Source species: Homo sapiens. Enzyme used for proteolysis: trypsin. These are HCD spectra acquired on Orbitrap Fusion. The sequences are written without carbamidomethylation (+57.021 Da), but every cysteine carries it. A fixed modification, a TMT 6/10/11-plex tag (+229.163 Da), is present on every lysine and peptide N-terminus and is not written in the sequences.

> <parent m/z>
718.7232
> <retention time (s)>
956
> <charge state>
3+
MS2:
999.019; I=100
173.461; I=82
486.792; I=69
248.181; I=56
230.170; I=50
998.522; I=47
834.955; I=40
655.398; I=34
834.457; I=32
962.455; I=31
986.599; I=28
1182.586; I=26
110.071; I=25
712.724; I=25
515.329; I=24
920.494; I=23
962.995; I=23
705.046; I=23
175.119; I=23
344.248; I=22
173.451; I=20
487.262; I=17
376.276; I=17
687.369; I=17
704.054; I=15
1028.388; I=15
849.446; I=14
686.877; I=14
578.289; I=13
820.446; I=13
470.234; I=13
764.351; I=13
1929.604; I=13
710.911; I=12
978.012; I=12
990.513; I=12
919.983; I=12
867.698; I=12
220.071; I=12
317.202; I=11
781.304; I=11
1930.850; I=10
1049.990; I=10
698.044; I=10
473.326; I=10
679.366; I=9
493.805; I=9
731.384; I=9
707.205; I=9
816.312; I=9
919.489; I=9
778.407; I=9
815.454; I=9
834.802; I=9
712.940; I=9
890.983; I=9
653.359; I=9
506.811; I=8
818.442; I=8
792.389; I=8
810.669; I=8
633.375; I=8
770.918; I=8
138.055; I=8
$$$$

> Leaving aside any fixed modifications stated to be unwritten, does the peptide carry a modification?
None.

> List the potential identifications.
1. STTASTAAFDKQPQSR | 99%

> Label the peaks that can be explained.
* 175.119 = y1
* 487.262 = y4
* 486.792 = y6²⁺
* 653.359 = y9²⁺
* 818.442 = y13²⁺
* 919.489 = y15²⁺
* 317.202 = b1
* 778.407 = b6
* 849.446 = b7
* 920.494 = b8
* 1182.586 = b10
* 834.457 = b12²⁺
* 990.513 = b15²⁺
* 470.234 = y4-NH3
* 712.724 = prec-H2O³⁺
* 230.170 = whole tag
* 834.955 = b12²⁺ 13C
* 919.983 = y15²⁺ 13C

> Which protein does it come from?
Selenocysteine-specific elongation factor (EEFSEC, P57772), residues 28 to 43.

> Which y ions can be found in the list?
y1, y4, y6, y9, y13 and y15.